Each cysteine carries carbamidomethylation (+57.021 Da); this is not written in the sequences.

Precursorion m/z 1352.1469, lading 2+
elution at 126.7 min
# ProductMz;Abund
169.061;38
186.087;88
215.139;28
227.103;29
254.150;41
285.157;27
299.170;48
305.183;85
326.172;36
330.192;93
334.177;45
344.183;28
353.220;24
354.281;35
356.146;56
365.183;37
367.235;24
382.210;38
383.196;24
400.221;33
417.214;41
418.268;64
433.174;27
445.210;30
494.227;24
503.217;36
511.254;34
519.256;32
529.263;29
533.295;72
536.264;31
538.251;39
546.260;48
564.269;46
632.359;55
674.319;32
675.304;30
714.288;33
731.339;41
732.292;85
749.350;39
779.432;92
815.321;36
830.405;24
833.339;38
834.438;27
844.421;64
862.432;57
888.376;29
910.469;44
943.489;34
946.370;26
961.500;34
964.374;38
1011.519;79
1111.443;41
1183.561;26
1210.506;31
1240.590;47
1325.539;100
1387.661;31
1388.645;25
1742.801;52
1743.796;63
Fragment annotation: 779.432 = y_7; 186.087 = b_2; 305.183 = y_3; 1011.519 = y_9; 533.295 = y_5; 418.268 = y_4; 844.421 = b_8-H2O; 1743.796 = y_16 M+1; 862.432 = b_8; 356.146 = internal-PEE; 632.359 = y_6; 1742.801 = y_16; 299.170 = b_3; 1240.590 = y_12; 334.177 = internal-YGL; 910.469 = y_8; 731.339 = b_7-H2O; 749.350 = b_7; 169.061 = b_2-NH3; 382.210 = b_4-H2O; 503.217 = internal-PEEF; 326.172 = internal-VPE; 943.489 = b_9-H2O; 961.500 = b_9; 511.254 = b_5-H2O; 400.221 = b_4; 674.319 = b_6-H2O; 1387.661 = y_13; 675.304 = b_6-NH3; 227.103 = internal-PE; 529.263 = b_5; 344.183 = internal-LTE; 215.139 = internal-LT; 834.438 = a_8; 1183.561 = y_11; 367.235 = internal-GLVP; 383.196 = b_4-NH3
Plausible peptides:
  GQLTEYGLVPEEFGGDTMFVDISAK (confidence 99%)
PTMs: none; Chemical formula: C121H183N27O41S; Calculated monoisotopic mass: 2702.2785 Da; Source protein: Translation initiation factor IF-2 (infB, P9WKK1); Position in protein: 523-547

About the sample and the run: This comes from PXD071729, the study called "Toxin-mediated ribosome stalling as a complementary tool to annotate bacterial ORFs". Sample from Mycobacterium tuberculosis H37Rv. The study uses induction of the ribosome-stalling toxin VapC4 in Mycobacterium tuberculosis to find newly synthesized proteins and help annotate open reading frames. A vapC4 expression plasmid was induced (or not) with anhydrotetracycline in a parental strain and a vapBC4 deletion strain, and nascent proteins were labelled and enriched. The proteins were cleaved with trypsin. Acquisition was done on Orbitrap Eclipse.